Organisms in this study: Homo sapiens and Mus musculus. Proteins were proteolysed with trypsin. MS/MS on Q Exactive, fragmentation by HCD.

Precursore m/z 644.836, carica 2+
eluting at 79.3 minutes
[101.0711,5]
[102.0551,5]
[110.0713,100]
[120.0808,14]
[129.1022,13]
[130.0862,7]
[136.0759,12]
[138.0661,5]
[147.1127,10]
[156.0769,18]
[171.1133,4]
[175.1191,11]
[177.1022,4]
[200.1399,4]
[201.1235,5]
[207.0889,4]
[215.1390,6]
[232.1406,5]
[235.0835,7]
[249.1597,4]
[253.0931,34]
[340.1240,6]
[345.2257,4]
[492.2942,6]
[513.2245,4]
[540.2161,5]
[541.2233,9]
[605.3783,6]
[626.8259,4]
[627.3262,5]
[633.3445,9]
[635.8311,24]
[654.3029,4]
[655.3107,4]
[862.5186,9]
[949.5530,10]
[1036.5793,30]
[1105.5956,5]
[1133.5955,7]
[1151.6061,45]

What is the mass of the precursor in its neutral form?
Computed: 1287.657 Da. Method: (m/z − 1.00728) × 2.

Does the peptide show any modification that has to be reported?
Yep: deamidation on N2.

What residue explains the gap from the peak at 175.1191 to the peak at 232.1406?
A residue mass of 57.0215, that of glycine (G), matches the observed gap of 57.0215.

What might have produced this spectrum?
HN[Deamidated]SSGSILFLGR
Assignment confidence: very strong

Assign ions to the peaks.
y1 175.1191; y2 232.1406; y3 345.2257; y4 492.2942; y5 605.3783; y8 862.5186; y9 949.5530; y10 1036.5793; y11 1151.6061; b2 253.0931; b3 340.1240; y11-H2O 1133.5955; b2-H2O 235.0835; precursor-H2O(2+) 635.8311; int(LG) 171.1133; int(SI) 201.1235; immonium H 110.0713; immonium F 120.0808

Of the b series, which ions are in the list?
b2 and b3.

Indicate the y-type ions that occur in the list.
y1, y2, y3, y4, y5, y8, y9, y10 and y11.

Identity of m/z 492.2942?
m/z 492.2942 is y4: the last 4 residues (FLGR), charge 1+.

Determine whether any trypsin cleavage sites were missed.
No.